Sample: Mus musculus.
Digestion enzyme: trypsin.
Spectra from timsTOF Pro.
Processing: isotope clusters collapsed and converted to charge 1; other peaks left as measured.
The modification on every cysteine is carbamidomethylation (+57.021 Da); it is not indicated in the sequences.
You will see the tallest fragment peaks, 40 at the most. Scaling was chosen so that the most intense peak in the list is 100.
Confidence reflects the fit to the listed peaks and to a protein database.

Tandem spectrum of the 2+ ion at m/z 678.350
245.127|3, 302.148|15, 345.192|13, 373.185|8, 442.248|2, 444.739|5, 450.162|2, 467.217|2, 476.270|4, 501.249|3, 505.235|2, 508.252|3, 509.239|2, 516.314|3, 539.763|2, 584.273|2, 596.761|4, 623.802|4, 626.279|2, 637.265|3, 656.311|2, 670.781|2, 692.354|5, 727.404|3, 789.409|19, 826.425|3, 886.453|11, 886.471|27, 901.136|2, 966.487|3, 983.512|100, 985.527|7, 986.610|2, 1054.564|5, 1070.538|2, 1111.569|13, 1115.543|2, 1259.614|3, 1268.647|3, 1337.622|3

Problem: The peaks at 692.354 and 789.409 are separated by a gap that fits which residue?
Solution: Gap 97.055: proline (P), residue mass 97.053.

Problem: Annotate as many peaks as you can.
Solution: 983.512 -> y9; 789.409 -> y7; 302.148 -> b3; 345.192 -> a4; 1111.569 -> y11; 373.185 -> b4; 692.354 -> y6; 245.127 -> b2; 966.487 -> y9-NH3

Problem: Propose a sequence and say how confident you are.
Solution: PFGAPPPTDSTLR (almost certain)

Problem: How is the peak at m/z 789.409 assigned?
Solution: m/z 789.409 represents y7, namely the last 7 residues (PTDSTLR), charge 1+.

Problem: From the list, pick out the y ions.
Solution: y6, y7, y9 and y11.